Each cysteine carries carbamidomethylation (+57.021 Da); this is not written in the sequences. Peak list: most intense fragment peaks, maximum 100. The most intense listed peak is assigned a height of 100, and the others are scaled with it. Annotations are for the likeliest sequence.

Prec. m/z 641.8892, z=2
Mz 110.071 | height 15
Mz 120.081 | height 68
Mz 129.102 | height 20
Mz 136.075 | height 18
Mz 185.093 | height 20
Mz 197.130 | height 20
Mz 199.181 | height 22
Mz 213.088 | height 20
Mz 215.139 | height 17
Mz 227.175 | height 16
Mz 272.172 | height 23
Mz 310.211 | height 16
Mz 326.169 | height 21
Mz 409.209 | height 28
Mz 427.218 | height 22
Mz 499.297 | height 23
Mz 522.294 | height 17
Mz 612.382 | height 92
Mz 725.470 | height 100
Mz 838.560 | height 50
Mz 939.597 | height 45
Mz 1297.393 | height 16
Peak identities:
272.172  y2 +PR
499.297  y4 +QV
612.382  y5 +I
725.470  y6 +L
838.560  y7 +L
939.597  y8 +T
213.088  b2-H2O
326.169  b3-H2O
427.218  b4-H2O
197.130  internal-VP
199.181  internal-LL-CO
215.139  internal-TL
227.175  internal-LL
Top candidate: ETLTLLIQVPR - near certain
Modifications: none
Error: -1.4 ppm
Cleavages seen: 6 of 10
Protein: Protein kintoun (DNAAF2, Q9NVR5)
Protein's organism: Homo sapiens
Measured neutral mass: 1281.764 Da

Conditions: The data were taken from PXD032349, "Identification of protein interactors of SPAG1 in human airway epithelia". Sample from Homo sapiens. Protein digestion was performed with trypsin. Acquired on Q Exactive HF with HCD.